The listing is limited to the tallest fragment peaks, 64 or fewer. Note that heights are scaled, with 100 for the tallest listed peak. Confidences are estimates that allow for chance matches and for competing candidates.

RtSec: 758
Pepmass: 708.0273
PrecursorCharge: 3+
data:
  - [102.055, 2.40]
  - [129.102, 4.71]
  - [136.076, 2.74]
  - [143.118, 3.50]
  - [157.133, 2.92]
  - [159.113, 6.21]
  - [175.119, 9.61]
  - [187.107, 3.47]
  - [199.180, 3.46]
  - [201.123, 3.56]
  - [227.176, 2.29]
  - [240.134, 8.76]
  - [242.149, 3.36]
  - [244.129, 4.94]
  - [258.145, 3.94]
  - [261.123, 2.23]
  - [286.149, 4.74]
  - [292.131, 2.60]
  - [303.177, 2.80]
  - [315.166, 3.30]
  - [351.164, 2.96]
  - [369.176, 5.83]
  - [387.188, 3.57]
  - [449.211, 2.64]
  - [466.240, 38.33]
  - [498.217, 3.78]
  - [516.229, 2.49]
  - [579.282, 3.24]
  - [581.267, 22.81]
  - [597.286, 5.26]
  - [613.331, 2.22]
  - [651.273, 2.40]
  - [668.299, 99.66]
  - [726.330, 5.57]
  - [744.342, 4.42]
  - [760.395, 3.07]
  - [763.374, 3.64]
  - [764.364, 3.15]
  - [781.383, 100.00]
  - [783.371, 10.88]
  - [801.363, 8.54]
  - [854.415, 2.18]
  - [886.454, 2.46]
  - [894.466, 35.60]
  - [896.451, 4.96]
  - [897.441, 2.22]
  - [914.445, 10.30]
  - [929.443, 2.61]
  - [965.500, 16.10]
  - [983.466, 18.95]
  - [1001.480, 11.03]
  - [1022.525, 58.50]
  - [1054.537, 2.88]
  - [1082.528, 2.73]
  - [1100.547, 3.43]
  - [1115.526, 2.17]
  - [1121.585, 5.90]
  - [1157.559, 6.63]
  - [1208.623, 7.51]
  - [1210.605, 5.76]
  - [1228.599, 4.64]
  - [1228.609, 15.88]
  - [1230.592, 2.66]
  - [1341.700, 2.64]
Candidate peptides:
1. EKEEVEGISVGAILSDYQR - 0.99
Elemental formula: C91H148N24O34
Calculated monoisotopic mass: 2121.0590 Da
Share of listed intensity explained: 91%
Bonds covered: 16 of 18
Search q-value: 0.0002
Observed mass: 2121.060 Da
Fragment annotation: y1 at 175.12 | y2 at 303.18 | y3 at 466.24 | y4 at 581.27 | y5 at 668.30 | y6 at 781.38 | y7 at 894.47 | y8 at 965.50 | y9 at 1022.53 | y10 at 1121.59 | y11 at 1208.62 | b2 at 258.15 | b3 at 387.19 | b4 at 516.23 | b6 at 744.34 | b7 at 801.36 | b8 at 914.45 | b9 at 1001.48 | b10 at 1100.55 | b11 at 1157.56 | b11^2+ at 579.28 | b12 at 1228.61 | b13 at 1341.70 | y2-NH3 at 286.15 | y3-NH3 at 449.21 | y5-NH3 at 651.27 | y6-H2O at 763.37 | y6-NH3 at 764.36 | b2-H2O at 240.13 | b3-H2O at 369.18 | b4-H2O at 498.22 | b5-H2O at 597.29 | b6-H2O at 726.33 | b9-H2O at 983.47 | b10-H2O at 1082.53 | b12-H2O at 1210.61 | a1 at 102.06 | a8 at 886.45 | internal SV-CO at 159.11 | internal SV at 187.11 | internal IL-CO at 199.18 | internal IS at 201.12 | internal IL at 227.18 | internal GAI at 242.15 | internal SVG at 244.13 | internal YQ at 292.13 | internal SVGA at 315.17 | immonium Y at 136.08

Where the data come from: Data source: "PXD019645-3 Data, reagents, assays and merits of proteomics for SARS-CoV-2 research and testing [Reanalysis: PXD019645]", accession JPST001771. Sample details: material: cells. Proteolysis: trypsin. Spectra from Orbitrap Fusion Lumos.